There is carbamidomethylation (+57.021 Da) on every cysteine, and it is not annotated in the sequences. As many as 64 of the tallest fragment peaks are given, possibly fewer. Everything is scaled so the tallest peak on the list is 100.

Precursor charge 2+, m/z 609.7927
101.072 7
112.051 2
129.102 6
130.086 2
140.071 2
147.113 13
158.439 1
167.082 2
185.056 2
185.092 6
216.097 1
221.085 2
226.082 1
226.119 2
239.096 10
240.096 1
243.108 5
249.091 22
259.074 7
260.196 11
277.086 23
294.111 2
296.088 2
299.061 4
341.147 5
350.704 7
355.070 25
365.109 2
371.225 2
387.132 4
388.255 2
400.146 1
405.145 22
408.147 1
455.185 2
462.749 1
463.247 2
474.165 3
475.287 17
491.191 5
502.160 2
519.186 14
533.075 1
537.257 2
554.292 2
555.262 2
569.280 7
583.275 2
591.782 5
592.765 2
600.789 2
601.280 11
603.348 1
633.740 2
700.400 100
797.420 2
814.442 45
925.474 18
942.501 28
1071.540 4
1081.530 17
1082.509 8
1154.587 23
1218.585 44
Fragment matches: {"147.113": "y1", "260.196": "y2", "388.255": "y3", "475.287": "y4", "603.348": "y5", "700.400": "y6", "350.704": "y6²⁺", "814.442": "y7", "942.501": "y8", "1071.540": "y9", "277.086": "b2", "405.145": "b3", "519.186": "b4", "129.102": "y1-H2O", "130.086": "y1-NH3", "371.225": "y3-NH3", "797.420": "y7-NH3", "925.474": "y8-NH3", "462.749": "y8-H2O²⁺", "259.074": "b2-H2O", "341.147": "b3-CH4SO", "387.132": "b3-H2O", "455.185": "b4-CH4SO", "502.160": "b4-NH3", "249.091": "a2", "491.191": "a4", "600.789": "parent-H2O²⁺", "601.280": "parent-NH3²⁺", "1218.585": "parent", "216.097": "QS internal", "226.119": "PQ internal", "243.108": "QN internal", "554.292": "PQSQL internal", "101.072": "immonium Q", "463.247": "y8-H2O²⁺+i"}
Ranking: {"M[Oxidation]EQNPQSQLK": "99%"}
Mods: oxidation on M1; Matched intensity: 76%; Cleavages seen: 9 of 9; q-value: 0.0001; Protein: RNA polymerase sigma factor RpoD (rpoD, P00579); Protein positions: 1-10; Neutral mass: 1217.571 Da

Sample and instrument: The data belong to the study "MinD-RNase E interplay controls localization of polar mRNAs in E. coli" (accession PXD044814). Sampled organism(s): Escherichia coli. Recorded for this sample: strain: chi1488 (minicell-producing); material: minicells (cell poles); extract: anti-GFP pull-down of MS2-GFP-bound RNA, on-bead tryptic digest. Peptides were produced with trypsin as the protease. The experiment used Q Exactive Plus as its mass spectrometer. Fragment m/z values are singly charged equivalents where a charge could be assigned, and as recorded otherwise.